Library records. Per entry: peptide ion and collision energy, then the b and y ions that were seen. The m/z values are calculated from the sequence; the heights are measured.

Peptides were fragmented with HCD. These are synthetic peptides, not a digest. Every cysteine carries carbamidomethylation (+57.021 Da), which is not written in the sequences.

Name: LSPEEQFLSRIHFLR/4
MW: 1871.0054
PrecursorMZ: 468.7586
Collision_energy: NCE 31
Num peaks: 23
175.119 11 y1
201.123 26 b2
218.139 3 y3++
286.669 3 y4++
288.203 5 y2
347.882 2 y8+++
396.905 3 y9+++
421.261 3 y6++
435.271 12 y3
464.777 60 y7++
482.605 2 y11+++
521.319 50 y8++
525.619 3 y12+++
557.970 100 y13+++
572.330 9 y4
586.981 8 y14+++
594.854 44 y9++
658.883 34 y10++
685.414 3 y5
723.404 78 y11++
787.926 73 y12++
792.912 3 b13++
836.452 3 y13++

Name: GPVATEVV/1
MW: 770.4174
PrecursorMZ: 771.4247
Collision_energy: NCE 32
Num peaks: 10
118.086 7 y1
155.081 73 b2
217.155 31 y2
254.150 100 b3
325.187 63 b4
426.235 35 b5
447.245 5 y4
518.282 3 y5
555.277 48 b6
654.346 24 b7

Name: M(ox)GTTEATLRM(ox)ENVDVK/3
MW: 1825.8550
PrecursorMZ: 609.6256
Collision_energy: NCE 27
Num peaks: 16
147.113 17 y1
205.064 62 b2
246.181 85 y2
306.112 15 b3
361.208 4 y3
503.753 4 y8++
560.295 8 y9++
574.320 2 y5
610.819 25 y10++
646.337 50 y11++
684.300 4 b12++
710.859 42 y12++
761.383 100 y13++
791.348 12 b14++
811.906 38 y14++
840.417 48 y15++

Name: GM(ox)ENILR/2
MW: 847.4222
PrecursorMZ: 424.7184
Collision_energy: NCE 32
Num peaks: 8
175.119 32 y1
205.064 16 b2
288.203 26 y2
334.107 2 b3
396.208 2 y6++
401.287 16 y3
515.330 39 y4
644.373 100 y5

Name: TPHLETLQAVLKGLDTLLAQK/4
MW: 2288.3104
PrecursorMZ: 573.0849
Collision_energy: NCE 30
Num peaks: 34
147.113 13 y1
230.150 5 y4++
275.171 12 y2
336.167 4 b3
340.174 4 b6++
346.208 39 y3
396.716 12 b7++
449.251 5 b4
459.293 55 y4
460.745 5 b8++
496.264 4 b9++
543.830 25 y10++
572.377 14 y5
578.293 17 b5
600.372 34 y11++
649.906 33 y12++
673.424 12 y6
679.341 53 b6
685.424 100 y13++
749.454 39 y14++
751.440 3 b14++
788.451 16 y7
792.425 26 b7
808.954 7 b15++
859.478 9 b16++
901.535 3 y8
916.020 3 b17++
920.484 4 b8
958.557 39 y9
991.521 8 b9
1086.652 11 y10
1090.589 8 b10
1199.736 8 y11
1203.673 7 b11

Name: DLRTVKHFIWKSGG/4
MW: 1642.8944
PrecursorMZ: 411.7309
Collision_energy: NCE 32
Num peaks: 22
133.061 13 y2
193.113 4 b3++
220.093 12 y3
229.118 6 b2
267.637 4 y5++
284.168 13 b7+++
348.188 75 y4
385.219 19 b3
425.748 60 b7++
466.243 17 y8++
472.602 21 y12+++
486.267 19 b4
499.283 100 b8++
504.621 6 b12+++
510.296 21 y13+++
530.290 8 y9++
534.267 100 y5
555.825 10 b9++
585.336 6 b5
647.351 13 y6
713.430 23 b6
794.420 6 y7

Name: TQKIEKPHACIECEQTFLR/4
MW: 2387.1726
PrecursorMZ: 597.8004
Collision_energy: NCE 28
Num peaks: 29
175.119 8 y1
230.114 11 b2
268.663 2 y4++
288.203 9 y2
332.692 2 y5++
358.208 3 b3
398.541 2 b10+++
435.271 22 y3
471.293 4 b4
477.229 3 y7++
479.250 13 b12+++
532.594 7 b13+++
536.319 51 y4
575.608 7 b14+++
597.308 100 b10++
598.292 55 y9++
600.335 5 b5
618.294 2 b15+++
651.977 7 b16+++
653.850 22 b11++
664.378 29 y5
718.372 59 b12++
782.356 2 y12++
793.420 11 y6
798.387 27 b13++
862.908 20 b14++
926.938 4 b15++
953.451 7 y7
1033.579 2 b9

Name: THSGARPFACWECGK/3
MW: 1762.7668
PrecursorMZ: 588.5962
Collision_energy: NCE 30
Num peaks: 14
147.113 5 y1
204.134 6 y2
239.114 38 b2
326.146 4 b3
364.165 10 y3
493.208 3 y4
543.251 3 b10++
679.287 3 y5
700.812 2 b12++
719.821 21 y12++
763.337 100 y13++
831.867 2 y14++
839.317 2 y6
1154.476 2 y9

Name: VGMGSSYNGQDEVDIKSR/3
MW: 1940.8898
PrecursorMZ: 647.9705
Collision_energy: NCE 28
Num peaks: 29
157.097 12 b2
175.119 3 y1
252.169 5 y4++
262.151 9 y2
288.138 4 b3
309.682 1 y5++
345.159 4 b4
359.216 3 y6++
390.246 13 y3
423.738 3 y7++
481.251 3 y8++
503.330 16 y4
573.791 14 y10++
618.357 19 y5
630.813 29 y11++
712.344 26 y12++
717.425 8 y6
755.860 33 y13++
799.376 30 y14++
827.887 100 y15++
846.468 10 y7
884.396 3 b17++
893.407 23 y16++
921.918 60 y17++
961.495 15 y8
1089.553 3 y9
1096.436 1 b11
1146.575 10 y10
1260.618 7 y11

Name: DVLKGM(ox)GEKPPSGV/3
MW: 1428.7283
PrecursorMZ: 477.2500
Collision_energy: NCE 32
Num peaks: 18
118.086 22 y1
175.108 20 y2
215.103 27 b2
262.140 2 y3
328.187 2 b3
359.193 10 y4
456.245 70 y5
513.303 1 b5
536.279 3 b10++
551.782 50 y11++
584.340 13 y6
608.324 100 y12++
628.321 2 b12++
656.832 3 b13++
657.858 11 y13++
770.404 9 y8
917.440 3 y9
974.461 21 y10

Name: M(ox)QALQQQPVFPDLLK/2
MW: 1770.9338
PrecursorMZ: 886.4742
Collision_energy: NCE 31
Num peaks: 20
147.113 8 y1
260.197 9 y2
276.101 68 b2
347.138 100 b3
373.281 12 y3
460.222 29 b4
488.308 5 y4
585.361 95 y5
588.281 13 b5
716.340 10 b6
732.429 38 y6
831.497 3 y7
844.398 11 b7
928.550 85 y8
1056.609 7 y9
1184.667 10 y10
1187.588 2 b10
1312.726 10 y11
1425.810 10 y12
1496.847 7 y13

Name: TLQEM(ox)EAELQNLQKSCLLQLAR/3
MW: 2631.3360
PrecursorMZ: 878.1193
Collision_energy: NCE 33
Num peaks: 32
175.119 36 y1
215.139 48 b2
246.156 18 y2
343.198 20 b3
359.240 23 y3
472.240 11 b4
487.299 34 y4
544.816 14 y9++
600.383 25 y5
608.845 5 y10++
665.387 7 y11++
713.467 16 y6
722.409 20 y12++
748.318 5 b6
786.438 18 y13++
842.980 43 y14++
873.497 34 y7
907.501 39 y15++
943.020 45 y16++
960.530 100 y8
1007.541 32 y17++
1081.059 16 y18++
1088.625 57 y9
1137.559 5 b19++
1145.580 23 y19++
1209.609 9 y20++
1216.683 52 y10
1329.767 20 y11
1443.810 25 y12
1571.869 18 y13
1684.953 7 y14
1813.995 5 y15

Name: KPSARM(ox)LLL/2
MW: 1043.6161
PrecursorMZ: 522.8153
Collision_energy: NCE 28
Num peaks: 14
132.102 7 y1
226.155 14 b2
245.186 5 y2
400.726 12 b7++
457.268 66 b8++
458.768 51 y8++
505.305 6 y4
540.325 2 b5
661.407 2 y5
732.444 4 y6
800.445 3 b7
819.476 29 y7
913.529 2 b8
916.528 100 y8

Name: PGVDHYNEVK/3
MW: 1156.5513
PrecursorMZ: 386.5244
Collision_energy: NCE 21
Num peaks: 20
147.113 18 y1
155.081 2 b2
246.181 37 y2
253.622 20 b5++
326.669 5 y5++
335.153 9 b6++
369.177 10 b4
375.224 2 y3
392.175 18 b7++
395.198 8 y6++
452.712 6 y7++
456.696 75 b8++
489.267 15 y4
502.246 10 y8++
506.236 24 b5
530.757 100 y9++
652.330 22 y5
669.299 2 b6
904.416 2 y7
912.385 14 b8